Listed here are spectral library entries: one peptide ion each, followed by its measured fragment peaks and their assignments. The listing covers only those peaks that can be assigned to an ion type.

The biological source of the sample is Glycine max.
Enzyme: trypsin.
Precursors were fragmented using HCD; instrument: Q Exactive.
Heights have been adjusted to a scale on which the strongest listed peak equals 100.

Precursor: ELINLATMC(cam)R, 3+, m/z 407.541
86.097	100	Imm-L/I
104.053	3	Imm-M
133.043	3	Imm-C(cam)
175.119	11	y(1)+
200.139	14	internal IN-CO
215.139	10	a(2)+
225.123	3	b(2)-H2O+
228.134	28	internal IN
243.134	4	b(2)+
275.117	3	y(4)-H2O++
310.635	4	y(5)-H2O++
318.123	4	y(2)-NH3+
335.149	11	y(2)+
341.218	3	internal LIN
367.177	3	y(6)-H2O++
452.250	7	b(4)-H2O+
466.190	5	y(3)+
470.261	4	b(4)+
565.334	6	b(5)-H2O+
567.237	40	y(4)+
620.263	12	y(5)-H2O+
638.273	4	y(5)+
733.345	3	y(6)-H2O+
Est. probability: 99%

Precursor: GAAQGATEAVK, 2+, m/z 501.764
84.045	5	Imm-E-H2O
101.071	61	a(2)+
129.066	52	b(2)+
129.102	7	y(1)-H2O+
130.086	6	y(1)-NH3+
147.113	25	y(1)+
200.103	87	b(3)+
246.181	6	y(2)+
302.134	5	internal ATE
317.218	19	y(3)+
359.155	5	internal GATE
393.211	30	y(8)-H2O++
446.261	5	y(4)+
618.345	9	y(6)+
675.366	100	y(7)+
786.398	33	y(8)-NH3+
803.424	8	y(8)+
Est. probability: 99%

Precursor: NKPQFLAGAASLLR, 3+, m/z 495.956
120.081	47	Imm-F
129.066	12	internal AG
175.119	29	y(1)+
226.118	40	b(2)-NH3+
234.632	6	b(4)++
243.144	12	b(2)+
271.175	9	y(2)-NH3+
364.707	6	b(6)++
373.186	29	internal PQF
401.286	9	y(3)+
468.256	8	b(4)+
486.271	9	internal PQFL
488.319	48	y(4)+
559.355	75	y(5)+
598.296	9	b(5)-NH3+
615.323	56	b(5)+
630.391	11	y(6)+
687.413	100	y(7)+
728.407	8	b(6)+
758.449	78	y(8)+
Est. probability: 99%

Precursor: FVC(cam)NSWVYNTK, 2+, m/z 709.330
120.081	100	Imm-F
133.043	28	Imm-C(cam)
147.113	12	y(1)+
219.149	98	a(2)+
247.144	12	b(2)+
275.080	33	internal C(cam)N
345.177	7	y(3)-NH3+
362.202	10	y(3)+
525.266	41	y(4)+
624.335	29	y(5)+
897.440	9	y(7)+
1171.518	14	y(9)+
Est. probability: 99%

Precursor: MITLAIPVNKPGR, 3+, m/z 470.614
104.053	22	Imm-M
157.134	7	internal LA-CO
169.133	15	internal PV-CO
175.119	2	y(1)+
185.128	6	internal LA
187.144	19	internal IT-CO
197.128	9	internal PV
215.139	33	internal IT
217.137	75	a(2)+
243.145	3	internal NK
245.132	15	b(2)+
286.169	3	y(5)++
286.176	41	internal TLA
311.171	2	internal PVN
312.166	2	y(3)-NH3+
329.193	18	y(3)+
346.179	3	b(3)+
375.716	5	y(7)-NH3++
384.229	46	y(7)++
399.260	6	internal ITLA
439.265	3	internal PVNK
440.772	2	y(8)++
457.288	3	y(4)+
571.330	25	y(5)+
583.354	2	y(11)++
670.399	10	y(6)+
750.424	3	y(7)-NH3+
767.451	100	y(7)+
880.536	2	y(8)+
951.570	12	y(9)+
Est. probability: 99%